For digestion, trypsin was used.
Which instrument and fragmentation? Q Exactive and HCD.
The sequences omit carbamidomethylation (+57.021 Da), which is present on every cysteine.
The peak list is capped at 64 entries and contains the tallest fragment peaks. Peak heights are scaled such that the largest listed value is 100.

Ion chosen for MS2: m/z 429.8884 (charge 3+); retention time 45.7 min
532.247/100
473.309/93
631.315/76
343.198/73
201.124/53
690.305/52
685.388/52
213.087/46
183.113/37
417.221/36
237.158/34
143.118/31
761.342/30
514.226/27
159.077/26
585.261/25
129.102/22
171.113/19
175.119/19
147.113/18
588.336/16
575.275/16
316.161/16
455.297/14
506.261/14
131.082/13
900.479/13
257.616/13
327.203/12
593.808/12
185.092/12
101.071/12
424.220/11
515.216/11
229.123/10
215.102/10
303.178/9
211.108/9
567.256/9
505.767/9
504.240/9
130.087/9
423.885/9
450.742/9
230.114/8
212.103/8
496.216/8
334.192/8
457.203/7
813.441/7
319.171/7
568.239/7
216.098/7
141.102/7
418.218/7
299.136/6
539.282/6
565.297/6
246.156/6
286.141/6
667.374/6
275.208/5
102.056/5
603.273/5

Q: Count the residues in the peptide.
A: Its length is 13 residues.

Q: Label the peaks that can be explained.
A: 147.11 = y1; 275.21 = y2; 473.31 = y4; 237.16 = y4²⁺; 588.34 = y5; 685.39 = y6; 343.20 = y6²⁺; 813.44 = y8; 900.48 = y9; 450.74 = y9²⁺; 565.30 = y11²⁺; 593.81 = y12²⁺; 159.08 = b2; 603.27 = b7; 129.10 = y1-H2O; 130.09 = y1-NH3; 455.30 = y4-H2O; 667.37 = y6-H2O; 334.19 = y6-H2O²⁺; 505.77 = y10-H2O²⁺; 506.26 = y10-NH3²⁺; 457.20 = b5-H2O; 514.23 = b6-H2O; 585.26 = b7-H2O; 131.08 = a2; 423.89 = precursor-H2O³⁺; 185.09 = int PD-CO; 212.10 = int TQ-H2O; 213.09 = int PD; 216.10 = int QS; 230.11 = int TQ; 327.20 = int PTK; 539.28 = int PDPTK; 101.07 = Q immonium; 424.22 = precursor-H2O³⁺ isotope

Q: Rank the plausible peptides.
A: TGTQSGAPDPTKK
Chance of being right: 99%
Another precursor seems to contribute: VADAEEAR (2+), giving 171.11 = b2; 175.12 = y1; 246.16 = y2; 286.14 = b3; 504.24 = y4; 575.28 = y5; 690.31 = y6; 761.34 = y7